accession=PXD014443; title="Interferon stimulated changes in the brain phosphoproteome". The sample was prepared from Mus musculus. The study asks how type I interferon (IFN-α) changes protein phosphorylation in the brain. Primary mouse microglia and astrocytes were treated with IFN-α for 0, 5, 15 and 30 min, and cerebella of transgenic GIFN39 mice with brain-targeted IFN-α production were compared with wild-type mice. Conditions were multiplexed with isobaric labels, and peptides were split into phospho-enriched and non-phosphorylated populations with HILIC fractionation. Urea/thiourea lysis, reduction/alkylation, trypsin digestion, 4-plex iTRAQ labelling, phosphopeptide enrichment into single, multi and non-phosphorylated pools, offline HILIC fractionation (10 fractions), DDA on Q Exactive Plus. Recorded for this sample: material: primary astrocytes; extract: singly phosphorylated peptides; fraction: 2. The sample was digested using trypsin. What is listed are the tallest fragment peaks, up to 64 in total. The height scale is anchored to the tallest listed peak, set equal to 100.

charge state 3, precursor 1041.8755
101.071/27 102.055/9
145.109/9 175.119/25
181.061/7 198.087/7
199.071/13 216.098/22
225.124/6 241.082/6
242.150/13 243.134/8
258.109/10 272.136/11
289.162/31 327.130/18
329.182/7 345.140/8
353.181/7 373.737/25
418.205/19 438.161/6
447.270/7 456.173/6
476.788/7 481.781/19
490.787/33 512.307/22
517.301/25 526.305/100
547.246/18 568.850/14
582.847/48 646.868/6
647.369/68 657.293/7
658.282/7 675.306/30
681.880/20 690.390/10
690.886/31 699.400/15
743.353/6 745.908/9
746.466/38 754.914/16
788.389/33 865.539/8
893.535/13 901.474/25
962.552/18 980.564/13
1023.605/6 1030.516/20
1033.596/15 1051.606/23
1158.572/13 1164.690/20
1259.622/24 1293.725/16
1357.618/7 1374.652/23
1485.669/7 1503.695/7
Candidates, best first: {"[iTRAQ4plex]-LTK[iTRAQ4plex]DFSALESQLQDTQELLQEENR": 0.99}
Modified residues: an iTRAQ 4-plex tag on the N-terminus and an iTRAQ 4-plex tag on K3
Elemental formula: C128[13C]6H219N35[15N]2O48
Explained intensity: 88%
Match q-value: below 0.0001
Source protein: Myosin-9 (Myh9, Q8VDD5)
Position in protein: 1299-1322
Precursor neutral mass: 3122.605 Da
Order taken from the database: L1-D4, L12-Q13
Peak assignments:
101.071/27 [immonium Q] 102.055/9 [immonium E]
145.109/9 [whole tag] 175.119/25 [y1]
181.061/7 [unknown] 198.087/7 [int SQ-18]
199.071/13 [unknown] 216.098/22 [int SQ]
225.124/6 [int LE-18] 241.082/6 [unknown]
242.150/13 [int QL] 243.134/8 [int LE]
258.109/10 [int QE] 272.136/11 [y2-17]
289.162/31 [y2] 327.130/18 [int ESQ-18]
329.182/7 [int SQL] 345.140/8 [int ESQ]
353.181/7 [unknown] 373.737/25 [b4^2+]
418.205/19 [y3] 438.161/6 [unknown]
447.270/7 [b5^2+] 456.173/6 [unknown]
476.788/7 [unknown] 481.781/19 [b6-18^2+]
490.787/33 [b6^2+] 512.307/22 [unknown]
517.301/25 [b7-18^2+] 526.305/100 [b7^2+]
547.246/18 [y4] 568.850/14 [unknown]
582.847/48 [b8^2+] 646.868/6 [unknown]
647.369/68 [b9^2+] 657.293/7 [y5-18]
658.282/7 [y5-17] 675.306/30 [y5]
681.880/20 [b10-18^2+] 690.390/10 [unknown]
690.886/31 [b10^2+] 699.400/15 [unknown]
743.353/6 [unknown] 745.908/9 [b11-18^2+]
746.466/38 [b4] 754.914/16 [b11^2+]
788.389/33 [y6] 865.539/8 [a5]
893.535/13 [b5] 901.474/25 [y7]
962.552/18 [b6-18] 980.564/13 [b6]
1023.605/6 [a7] 1030.516/20 [y8]
1033.596/15 [b7-18] 1051.606/23 [b7]
1158.572/13 [y9] 1164.690/20 [b8]
1259.622/24 [y10] 1293.725/16 [b9]
1357.618/7 [y11-17] 1374.652/23 [y11]
1485.669/7 [y12-17] 1503.695/7 [unknown]